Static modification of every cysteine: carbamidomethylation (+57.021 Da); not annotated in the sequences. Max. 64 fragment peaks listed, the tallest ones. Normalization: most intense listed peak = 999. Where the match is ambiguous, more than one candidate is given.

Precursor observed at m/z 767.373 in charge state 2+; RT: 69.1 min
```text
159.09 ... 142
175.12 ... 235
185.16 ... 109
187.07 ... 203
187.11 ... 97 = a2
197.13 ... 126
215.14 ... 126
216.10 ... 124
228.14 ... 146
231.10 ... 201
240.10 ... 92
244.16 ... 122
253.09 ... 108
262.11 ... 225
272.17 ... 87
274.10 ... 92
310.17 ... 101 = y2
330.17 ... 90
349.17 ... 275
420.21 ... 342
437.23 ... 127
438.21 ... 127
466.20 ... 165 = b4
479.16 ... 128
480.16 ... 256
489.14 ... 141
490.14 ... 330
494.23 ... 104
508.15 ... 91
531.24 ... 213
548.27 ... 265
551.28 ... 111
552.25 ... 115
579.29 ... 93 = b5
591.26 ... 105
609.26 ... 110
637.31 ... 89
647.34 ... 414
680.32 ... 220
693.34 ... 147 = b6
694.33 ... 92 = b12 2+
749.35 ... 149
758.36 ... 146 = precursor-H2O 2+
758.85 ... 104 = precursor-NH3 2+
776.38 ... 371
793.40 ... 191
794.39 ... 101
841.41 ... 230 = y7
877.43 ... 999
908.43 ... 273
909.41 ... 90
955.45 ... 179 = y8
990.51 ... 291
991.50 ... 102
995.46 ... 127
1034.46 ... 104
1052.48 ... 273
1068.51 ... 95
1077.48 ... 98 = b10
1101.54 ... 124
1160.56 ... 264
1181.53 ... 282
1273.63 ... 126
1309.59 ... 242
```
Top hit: DVNHLNPATDFYK
Estimated confidence: 0.90
Mods: none | Calculated mass: 1532.7260 Da | Intensity explained: 13% | Cleavages seen: 6 of 12 | Taxon: Bombyx mori | Order taken from the database: D1-H4, P7-D10
Looks chimeric with: WLHDQIDSGEQITEVQASDK (3+), giving y3 349.17, y4 420.21, b3 437.23, y5 548.27, b4 552.25, y7 776.38, y8 877.43, b7 908.43, y9 990.51, b9 1052.48

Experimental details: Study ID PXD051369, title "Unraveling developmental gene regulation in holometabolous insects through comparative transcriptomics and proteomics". The specimen is from Bombyx mori. Sample details: material: whole animal; time: pupa, day 3 post-pupation; stage: pupa. Digest: trypsin. Mass spectrometer: Orbitrap Exploris 480. Fragmentation method: HCD.